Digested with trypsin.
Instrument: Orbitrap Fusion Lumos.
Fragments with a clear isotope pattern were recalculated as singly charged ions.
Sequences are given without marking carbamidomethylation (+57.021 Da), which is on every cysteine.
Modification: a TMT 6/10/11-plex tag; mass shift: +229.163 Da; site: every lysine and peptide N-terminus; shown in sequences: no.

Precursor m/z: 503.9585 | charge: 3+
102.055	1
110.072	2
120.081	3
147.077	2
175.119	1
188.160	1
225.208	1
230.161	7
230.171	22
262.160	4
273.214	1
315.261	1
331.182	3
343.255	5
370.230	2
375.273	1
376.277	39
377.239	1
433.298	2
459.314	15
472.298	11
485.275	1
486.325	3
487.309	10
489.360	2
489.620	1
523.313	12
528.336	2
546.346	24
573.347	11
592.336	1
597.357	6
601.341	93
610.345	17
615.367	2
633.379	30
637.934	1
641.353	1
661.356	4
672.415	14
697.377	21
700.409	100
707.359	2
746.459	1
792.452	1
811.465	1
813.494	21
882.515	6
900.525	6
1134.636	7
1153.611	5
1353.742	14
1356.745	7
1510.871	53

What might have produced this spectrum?
LEQ[+0.9840]VLSSM[+15.9949]K
How sure: very high, 99%
Other candidates: -

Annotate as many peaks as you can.
- imm E, 102.06
- y2-CH4SO++, 230.16
- whole tag, 230.17
- y2++, 262.16
- a1, 315.26
- b1, 343.26
- y1, 376.28
- y2-CH4SO, 459.31
- b2, 472.30
- y2, 523.31
- y3-CH4SO, 546.35
- a3, 573.35
- y3-H2O, 592.34
- b3, 601.34
- y3, 610.35
- y4-CH4SO, 633.38
- a4, 672.42
- y4, 697.38
- b4, 700.41
- y5-CH4SO, 746.46
- y5-H2O, 792.45
- b5, 813.49
- b6-H2O, 882.52
- b6, 900.53

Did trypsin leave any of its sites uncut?
Missed cleavages: none.

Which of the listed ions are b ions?
b1, b2, b3, b4, b5 and b6.

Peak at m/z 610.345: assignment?
At m/z 610.345: y3, corresponding to the last 3 residues (SMK), charge 1+.